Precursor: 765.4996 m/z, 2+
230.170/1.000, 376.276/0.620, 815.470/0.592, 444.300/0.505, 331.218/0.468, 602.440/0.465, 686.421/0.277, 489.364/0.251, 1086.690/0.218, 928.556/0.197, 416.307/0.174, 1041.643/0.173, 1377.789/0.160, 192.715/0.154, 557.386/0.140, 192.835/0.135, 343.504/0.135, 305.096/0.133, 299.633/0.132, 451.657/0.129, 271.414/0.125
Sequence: [TMT6plex]-TILEEILIK[TMT6plex]
Certainty: 0.99
Elemental formula: C66[13C]8H130N12[15N]2O19; Monoisotopic mass: 1528.9846 Da; Backbone bonds with an ion: 8 of 8; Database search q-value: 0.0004; Source protein: Tyrosine-protein kinase Tec (TEC, P42680); Neutral mass: 1528.985 Da; Specificity: one end was not made by the enzyme; Order taken from the database: none
Fragment assignments:
230.170: tag ion
331.218: b1
376.276: y1
416.307: a2
444.300: b2
489.364: y2
557.386: b3
602.440: y3
686.421: b4
815.470: b5
928.556: b6
1041.643: b7
1086.690: y7

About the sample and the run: Source organism: Homo sapiens. Sample conditions: material: lysate mix of HEK293, K-562, HepG2 cells and placenta; method: kinobeads pull-down, TMT labelled. The proteins underwent trypsin digestion.